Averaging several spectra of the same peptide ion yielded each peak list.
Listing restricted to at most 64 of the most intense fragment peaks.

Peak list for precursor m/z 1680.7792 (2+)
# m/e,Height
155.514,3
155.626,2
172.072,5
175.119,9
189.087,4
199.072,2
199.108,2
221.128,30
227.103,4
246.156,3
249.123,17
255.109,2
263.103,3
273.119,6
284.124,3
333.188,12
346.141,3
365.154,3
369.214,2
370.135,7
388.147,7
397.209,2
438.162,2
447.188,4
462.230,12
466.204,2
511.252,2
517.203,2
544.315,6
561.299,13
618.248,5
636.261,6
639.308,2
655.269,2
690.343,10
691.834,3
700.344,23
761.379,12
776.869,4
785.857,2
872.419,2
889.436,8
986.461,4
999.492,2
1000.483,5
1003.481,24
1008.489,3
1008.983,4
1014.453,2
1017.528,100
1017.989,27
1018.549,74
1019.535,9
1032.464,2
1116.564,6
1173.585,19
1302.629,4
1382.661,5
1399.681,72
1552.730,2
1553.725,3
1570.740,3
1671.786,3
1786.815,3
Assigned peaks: 1399.68 is y13, 1003.48 is y9, 1173.59 is y11, 561.30 is y5, 761.38 is y7, 462.23 is y4, 333.19 is y3, 690.34 is y6, 175.12 is y1, 889.44 is y8, 1116.56 is y10, 1382.66 is y13-NH3, 1302.63 is y12, 986.46 is y9-NH3, 284.12 is internal PEG, 1570.74 is y27-H2O 2+, 246.16 is y2, 1671.79 is p-H2O 2+, 397.21 is internal PEGL, 639.31 is internal PEGLNQ, 511.25 is internal PEGLN
Candidates:
1. MAVM[Oxidation]PEEELWKTFDTHPEGLNQAEVESAR	toss-up, 55%
2. MAVMPEEELWKTFDTH[Oxidation]PEGLNQAEVESAR	long shot, 20%
3. M[Oxidation]AVMPEEELWKTFDTHPEGLNQAEVESAR	long shot, 15%
4. anything else	long shot, 10%
From protein: Magnesium-transporting ATPase, P-type 1 (mgtA, P0ABB8); Location: 45-73

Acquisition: The sample was obtained from Escherichia coli. Ion dissociation was performed by HCD.